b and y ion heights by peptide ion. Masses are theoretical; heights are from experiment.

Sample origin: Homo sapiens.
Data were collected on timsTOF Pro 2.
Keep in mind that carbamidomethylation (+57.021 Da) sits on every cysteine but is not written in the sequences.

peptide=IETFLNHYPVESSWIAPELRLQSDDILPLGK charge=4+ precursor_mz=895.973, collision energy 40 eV
243.13|37 = b2
344.18|17 = b3
414.27|45 = y4
491.25|19 = b4
509.75|33 = b8^2
527.36|26 = y5
558.28|25 = b9^2
604.33|10 = b5
607.81|33 = b10^2
672.34|35 = b11^2
734.43|27 = y13^2
755.47|11 = y7
759.37|25 = b13^2
847.48|100 = y15^2
852.41|48 = b14^2
855.44|24 = b7
883.00|56 = y16^2
908.95|45 = b15^2
939.54|49 = y17^2
944.47|30 = b16^2
957.53|27 = y9
1018.50|42 = b8
1032.58|35 = y18^2
1076.09|26 = y19^2
1085.58|17 = y10
1115.55|16 = b9
1119.61|44 = y20^2
1184.13|9 = y21^2
1214.62|9 = b10
1233.67|28 = y22^2
1343.66|24 = b11
1363.72|25 = y24^2
1430.70|30 = b12
1517.73|25 = b13

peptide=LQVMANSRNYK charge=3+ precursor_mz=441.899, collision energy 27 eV
426.72|11 = y7^2
472.26|39 = b4
492.24|54 = y8^2
541.77|68 = y9^2
580.32|61 = y4
589.29|66 = b10^2
605.80|56 = y10^2
667.35|100 = y5
781.40|73 = y6
852.43|89 = y7
983.47|48 = y8

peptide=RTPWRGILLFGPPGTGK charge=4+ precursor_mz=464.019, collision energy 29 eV
362.20|61 = y4
377.71|21 = b6^2
434.25|57 = b7^2
459.26|74 = y5
490.79|65 = b8^2
541.29|35 = b4
547.34|90 = b9^2
556.31|100 = y6
613.33|56 = y7
620.87|18 = b10^2
649.38|59 = b11^2
760.40|40 = y8
980.58|46 = b8

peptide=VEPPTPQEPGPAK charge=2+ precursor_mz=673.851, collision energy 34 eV
469.28|35 = y5
621.32|64 = b6
823.43|100 = y8
924.48|36 = y9
1021.53|35 = y10
1118.58|14 = y11

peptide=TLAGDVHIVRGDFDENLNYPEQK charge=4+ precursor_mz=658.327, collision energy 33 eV
275.17|50 = y2
404.21|47 = y3
404.22|48 = b8^2
446.23|72 = y7^2
458.22|26 = b5
501.27|68 = y4
664.33|72 = y5
691.36|26 = b13^2
694.35|67 = b7
748.88|48 = b14^2
778.37|100 = y6
807.44|39 = b8
813.40|60 = b15^2
870.42|77 = b16^2
891.46|17 = y7
906.50|37 = b9
912.43|74 = y15^2
926.96|46 = b17^2
968.97|24 = y16^2
983.98|46 = b18^2
1005.50|17 = y8
1037.50|75 = y17^2
1234.65|37 = b12

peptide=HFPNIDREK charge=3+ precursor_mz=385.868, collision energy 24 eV
216.63|52 = y3^2
276.16|71 = y2
285.13|100 = b2
330.69|83 = y5^2
432.26|50 = y3
436.24|63 = y7^2
496.23|64 = b4
505.25|66 = b8^2
547.28|63 = y4
660.37|55 = y5
774.41|29 = y6
871.46|27 = y7
880.44|36 = b7